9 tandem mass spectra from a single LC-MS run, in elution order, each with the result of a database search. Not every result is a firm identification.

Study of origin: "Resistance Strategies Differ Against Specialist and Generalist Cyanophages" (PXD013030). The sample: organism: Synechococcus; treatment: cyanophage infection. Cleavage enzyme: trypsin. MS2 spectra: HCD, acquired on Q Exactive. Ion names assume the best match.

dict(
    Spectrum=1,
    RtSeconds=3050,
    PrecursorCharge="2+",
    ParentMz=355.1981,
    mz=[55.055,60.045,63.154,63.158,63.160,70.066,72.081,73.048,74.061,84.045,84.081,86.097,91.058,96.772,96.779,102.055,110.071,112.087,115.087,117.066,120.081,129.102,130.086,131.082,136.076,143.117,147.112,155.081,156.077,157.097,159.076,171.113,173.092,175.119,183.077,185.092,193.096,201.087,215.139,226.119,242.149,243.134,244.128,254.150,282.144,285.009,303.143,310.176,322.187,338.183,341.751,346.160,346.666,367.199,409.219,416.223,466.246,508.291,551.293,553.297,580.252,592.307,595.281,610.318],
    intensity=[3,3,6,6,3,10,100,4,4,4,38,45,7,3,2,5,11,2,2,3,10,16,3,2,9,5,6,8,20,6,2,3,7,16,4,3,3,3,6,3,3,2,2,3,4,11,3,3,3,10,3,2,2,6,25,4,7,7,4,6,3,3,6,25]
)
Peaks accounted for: y1+ +K (147.112); y2+ +Y (310.176); y3+ +G (367.199); y5+ +SV (553.297); y6+ +G (610.318); b2+ +VG (157.097); b3+ +S (244.128); y1-NH3+ (130.086); y6-H2O+ (592.307); b3-H2O+ (226.119); a2+ (129.102); imm S (60.045); imm V (72.081); imm K-NH3 (84.081); imm Y (136.076)
Top hit: VGSVGYK
Conf.: 0.90
Precursor mass error: +1.4 ppm

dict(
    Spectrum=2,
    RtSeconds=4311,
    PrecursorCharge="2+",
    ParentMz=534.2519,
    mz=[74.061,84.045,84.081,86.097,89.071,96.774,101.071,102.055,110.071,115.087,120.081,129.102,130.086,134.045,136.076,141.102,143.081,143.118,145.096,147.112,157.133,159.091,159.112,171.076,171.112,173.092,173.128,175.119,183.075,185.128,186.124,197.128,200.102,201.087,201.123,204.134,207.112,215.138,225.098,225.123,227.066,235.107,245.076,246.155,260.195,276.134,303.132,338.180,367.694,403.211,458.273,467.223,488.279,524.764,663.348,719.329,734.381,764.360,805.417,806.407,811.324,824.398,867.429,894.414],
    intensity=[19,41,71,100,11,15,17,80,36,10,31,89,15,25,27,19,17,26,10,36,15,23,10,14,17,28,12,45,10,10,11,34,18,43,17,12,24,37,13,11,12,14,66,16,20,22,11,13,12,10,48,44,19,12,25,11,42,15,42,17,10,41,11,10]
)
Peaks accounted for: y1+ +D (134.045); b2+ +SH (225.098); b3+ +L (338.180); b4+ +E (467.223); b6+ +PV (663.348); b7+ +A (734.381); b7++ (367.694); b8+ +A (805.417); b8++ (403.211); y2-H2O+ (245.076); imm E-H2O (84.045); imm L/I (86.097); imm E (102.055); imm H (110.071)
Top hit: SHLEPVAAED
Conf.: 0.99
Precursor mass error: -3.6 ppm

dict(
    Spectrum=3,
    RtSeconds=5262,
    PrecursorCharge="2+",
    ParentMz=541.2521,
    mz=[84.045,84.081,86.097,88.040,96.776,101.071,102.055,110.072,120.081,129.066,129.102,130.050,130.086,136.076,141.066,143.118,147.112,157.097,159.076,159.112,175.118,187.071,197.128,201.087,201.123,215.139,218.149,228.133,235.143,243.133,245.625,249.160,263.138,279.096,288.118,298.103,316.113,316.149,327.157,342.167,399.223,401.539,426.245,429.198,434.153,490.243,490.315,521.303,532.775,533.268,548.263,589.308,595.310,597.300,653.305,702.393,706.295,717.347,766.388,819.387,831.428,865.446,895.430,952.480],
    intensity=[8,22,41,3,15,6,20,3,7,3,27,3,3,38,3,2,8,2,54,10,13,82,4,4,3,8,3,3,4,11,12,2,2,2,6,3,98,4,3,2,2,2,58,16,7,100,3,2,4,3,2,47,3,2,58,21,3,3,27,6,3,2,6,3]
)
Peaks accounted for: y1+ +R (175.118); y4+ +PAM[+15.9949] (490.243); y4++ (245.625); y5+ +Y (653.305); y5++ (327.157); y6+ +L (766.388); y7+ +E (895.430); b2+ +DA (187.071); b3+ +E (316.113); b4+ +L (429.198); y4-CH4SO+ (426.245); y5-CH4SO+ (589.308); y6-CH4SO+ (702.393); b3-H2O+ (298.103); a1+ (88.040); a2+ (159.076); a3+ (288.118); int AE (201.087); int EL-CO (215.139); int EL (243.133); imm E-H2O (84.045); imm L/I (86.097); imm E (102.055); imm Y (136.076)
Top hit: DAELYPAM[+15.9949]R
Conf.: 0.70
Also possible: none of these (0.30)

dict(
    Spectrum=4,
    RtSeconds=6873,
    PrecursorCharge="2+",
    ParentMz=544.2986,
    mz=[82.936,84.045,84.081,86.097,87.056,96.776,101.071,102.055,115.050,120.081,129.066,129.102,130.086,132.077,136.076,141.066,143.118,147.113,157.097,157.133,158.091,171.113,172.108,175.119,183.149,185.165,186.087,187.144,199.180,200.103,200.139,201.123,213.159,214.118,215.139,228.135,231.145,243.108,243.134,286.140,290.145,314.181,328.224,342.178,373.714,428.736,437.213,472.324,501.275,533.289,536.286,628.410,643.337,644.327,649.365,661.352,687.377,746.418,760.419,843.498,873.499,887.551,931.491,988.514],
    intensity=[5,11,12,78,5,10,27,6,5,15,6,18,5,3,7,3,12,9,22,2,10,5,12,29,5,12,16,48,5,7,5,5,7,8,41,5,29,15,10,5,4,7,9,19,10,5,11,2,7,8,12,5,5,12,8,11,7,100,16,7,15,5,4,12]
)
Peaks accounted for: y1+ +R (175.119); y2+ +D (290.145); y3+ +F (437.213); y4+ +V (536.286); y5+ +I (649.365); y6+ +P (746.418); y6++ (373.714); y8+ +GQ (931.491); y9+ +G (988.514); b2+ +VG (157.097); b3+ +G (214.118); b4+ +Q (342.178); y1-NH3+ (158.091); y7-H2O++ (428.736); a2+ (129.102); a4+ (314.181); int GG-CO (87.056); int GG (115.050); int IV-CO (185.165); int GQ (186.087); int IV (213.159); int GGQ (243.108); imm Q-NH3 (84.045); imm L/I (86.097); imm Q (101.071); imm F (120.081)
Top hit: VGGQPIVFDR
Conf.: 0.99
Precursor mass error: +0.4 ppm

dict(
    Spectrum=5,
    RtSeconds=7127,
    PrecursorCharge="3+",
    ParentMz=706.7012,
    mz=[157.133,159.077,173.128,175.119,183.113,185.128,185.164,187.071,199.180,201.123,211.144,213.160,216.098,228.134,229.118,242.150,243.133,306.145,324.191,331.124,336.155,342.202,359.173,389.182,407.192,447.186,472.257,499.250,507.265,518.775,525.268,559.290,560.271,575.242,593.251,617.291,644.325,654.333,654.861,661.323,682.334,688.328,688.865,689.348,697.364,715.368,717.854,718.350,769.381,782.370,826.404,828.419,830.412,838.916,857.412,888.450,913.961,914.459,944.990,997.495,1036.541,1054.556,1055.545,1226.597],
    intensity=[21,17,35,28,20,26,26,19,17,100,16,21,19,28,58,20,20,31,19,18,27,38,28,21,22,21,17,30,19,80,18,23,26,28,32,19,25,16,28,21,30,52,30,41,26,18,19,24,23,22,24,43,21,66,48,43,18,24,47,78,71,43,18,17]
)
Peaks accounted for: y1+ +R (175.119); y4+ +GFQ (507.265); y5+ +H (644.325); y6+ +A (715.368); y10+ (997.495); y10++ (499.250); y12+ +TQ (1226.597); y13++ +H (682.334); y14++ +A (717.854); y15++ +E (782.370); y16++ +L (838.916); y17++ +V (888.450); y18++ +L (944.990); b2+ +EV (229.118); b3+ +L (342.202); y7-NH3+ (769.381); b3-H2O+ (324.191); a2+ (201.123); y14++ 13C (718.350)
Top hit: EVLVLEAHTQPGGAAHGFQR with an M+1 precursor
Conf.: 0.99

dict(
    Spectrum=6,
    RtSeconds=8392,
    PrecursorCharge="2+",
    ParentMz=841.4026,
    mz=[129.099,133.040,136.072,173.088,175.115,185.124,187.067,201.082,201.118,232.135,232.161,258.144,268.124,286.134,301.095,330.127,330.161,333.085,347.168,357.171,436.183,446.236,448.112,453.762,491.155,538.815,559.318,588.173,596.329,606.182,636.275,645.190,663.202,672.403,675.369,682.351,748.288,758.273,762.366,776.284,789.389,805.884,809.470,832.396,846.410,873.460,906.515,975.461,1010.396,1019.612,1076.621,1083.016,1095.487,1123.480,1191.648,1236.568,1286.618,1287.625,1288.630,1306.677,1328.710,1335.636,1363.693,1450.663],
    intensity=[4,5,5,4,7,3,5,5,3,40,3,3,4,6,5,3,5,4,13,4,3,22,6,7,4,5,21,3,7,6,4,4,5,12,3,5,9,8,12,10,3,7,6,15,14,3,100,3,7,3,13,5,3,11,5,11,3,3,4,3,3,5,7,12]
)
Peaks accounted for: y3+ +DGR (347.168); y4+ +V (446.236); y5+ +I (559.318); y6+ +L (672.403); y7+ +H (809.470); y8+ +P (906.515); y8++ (453.762); y10+ +GL (1076.621); y10++ (538.815); y11+ +D (1191.648); y11++ (596.329); y12+ +D (1306.677); y13+ +G (1363.693); y13++ (682.351); y14++ +C[+57.0215] (762.366); y15++ +S (805.884); b5+ (491.155); b6+ +D (606.182); b7+ +G (663.202); b8+ +L (776.284); b10+ +PH (1010.396); b11+ +L (1123.480); b12+ +I (1236.568); b13+ +V (1335.636); b14+ +D (1450.663); b3-H2O+ (301.095); b6-H2O+ (588.173); b7-H2O+ (645.190); b8-H2O+ (758.273); a8+ (748.288); a11+ (1095.487); parent-H2O++ (832.396); int C[+57.0215]GD (333.085); int C[+57.0215]GDD (448.112)
Top hit: ASC[+57.0215]GDDGLPHLIVDGR
Conf.: 0.99
Precursor mass error: +1.0 ppm

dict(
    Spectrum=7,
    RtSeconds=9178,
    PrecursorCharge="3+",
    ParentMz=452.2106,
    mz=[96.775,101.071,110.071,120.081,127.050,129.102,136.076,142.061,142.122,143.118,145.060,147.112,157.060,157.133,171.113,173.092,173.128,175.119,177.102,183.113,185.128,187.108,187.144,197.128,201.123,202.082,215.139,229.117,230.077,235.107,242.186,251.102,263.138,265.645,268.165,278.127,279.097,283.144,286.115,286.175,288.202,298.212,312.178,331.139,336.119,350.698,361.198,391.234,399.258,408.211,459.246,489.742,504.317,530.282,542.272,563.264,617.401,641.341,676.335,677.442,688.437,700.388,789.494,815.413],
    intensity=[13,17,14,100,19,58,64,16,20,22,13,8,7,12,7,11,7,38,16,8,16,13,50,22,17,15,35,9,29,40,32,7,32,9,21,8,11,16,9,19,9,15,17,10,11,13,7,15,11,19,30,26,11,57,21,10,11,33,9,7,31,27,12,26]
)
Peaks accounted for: y1+ +R (175.119); y2+ +H (312.178); y3+ +F (459.246); y4+ +A (530.282); y4++ (265.645); y6+ +GL (700.388); y6++ (350.698); y7+ +D (815.413); y7++ (408.211); y8++ +Y (489.742); b2+ +[+57.0215]-DG (230.077); a1+ (145.060); a2+ (202.082); int YDG (336.119); imm H (110.071); imm F (120.081); imm Y (136.076)
Top hit: [+57.0215]-DGFYDGLAFHR
Conf.: 0.60
Also possible: D[+57.0215]GFYDGLAFHR (0.10); none of these (0.30)

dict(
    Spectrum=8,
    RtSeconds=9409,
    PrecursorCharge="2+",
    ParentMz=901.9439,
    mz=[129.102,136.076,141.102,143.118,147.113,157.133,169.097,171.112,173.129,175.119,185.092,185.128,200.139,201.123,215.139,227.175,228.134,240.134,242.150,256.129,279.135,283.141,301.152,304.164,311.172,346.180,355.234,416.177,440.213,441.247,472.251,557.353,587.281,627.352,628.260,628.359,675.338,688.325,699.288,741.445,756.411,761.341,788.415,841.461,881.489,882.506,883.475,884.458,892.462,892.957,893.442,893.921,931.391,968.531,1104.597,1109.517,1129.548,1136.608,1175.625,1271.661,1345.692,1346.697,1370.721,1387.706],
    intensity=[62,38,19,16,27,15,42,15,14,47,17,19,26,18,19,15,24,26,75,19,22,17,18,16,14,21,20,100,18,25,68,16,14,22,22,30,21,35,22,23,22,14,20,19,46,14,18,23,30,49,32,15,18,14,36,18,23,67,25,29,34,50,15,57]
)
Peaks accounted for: y1+ +K (147.113); y10+ (1104.597); y11+ +A (1175.625); y13+ +PD (1387.706); b3+ +KGD (301.152); b4+ +D (416.177); b6+ +PD (628.260); b7+ +A (699.288); b11+ (1109.517); y1-H2O+ (129.102); b2-NH3+ (169.097); b3-H2O+ (283.141); parent-NH3++ (893.442)
Top hit: KGDDPDAPELAFEASLK
Conf.: 0.85
Also possible: none of these (0.15)
Precursor mass error: -0.1 ppm

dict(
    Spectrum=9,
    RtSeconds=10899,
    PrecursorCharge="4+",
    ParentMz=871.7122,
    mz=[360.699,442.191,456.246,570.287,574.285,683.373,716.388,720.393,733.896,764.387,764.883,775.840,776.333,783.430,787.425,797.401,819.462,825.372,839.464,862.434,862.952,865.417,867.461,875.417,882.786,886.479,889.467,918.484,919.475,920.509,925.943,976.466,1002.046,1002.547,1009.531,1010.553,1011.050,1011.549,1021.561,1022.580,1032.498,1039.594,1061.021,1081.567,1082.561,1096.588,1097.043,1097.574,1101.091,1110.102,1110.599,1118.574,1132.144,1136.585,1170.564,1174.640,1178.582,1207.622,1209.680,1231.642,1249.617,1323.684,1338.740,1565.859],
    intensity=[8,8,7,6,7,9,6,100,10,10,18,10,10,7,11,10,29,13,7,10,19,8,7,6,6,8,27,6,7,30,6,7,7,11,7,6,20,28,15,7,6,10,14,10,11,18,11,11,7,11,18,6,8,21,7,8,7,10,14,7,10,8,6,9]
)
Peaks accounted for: y6+ (720.393); y6++ (360.699); y7+ +V (819.462); y8+ +T (920.509); y9+ +T (1021.561); y10+ +D (1136.585); b5+ (570.287); b6+ +L (683.373); b11+ (1209.680); b12+ +E (1338.740); b13++ +Q (733.896); b14+ +V (1565.859); b14++ (783.430); b18++ (1011.050); b20++ +PT (1110.102); b22++ +QD (1231.642); y10-H2O+ (1118.574); b18-H2O++ (1002.046); b20-H2O++ (1101.091); b24-H2O++ (1323.684); int PTQD (442.191); int KPET (456.246); int PAYLE (574.285); b18-H2O++ 13C (1002.547); b18++ 13C (1011.549); b20++ 13C (1110.599)
Top hit: AQEQLLKDLGIEQVKPETPTQDTTVPAYLEK with an M+1 precursor
Conf.: 0.98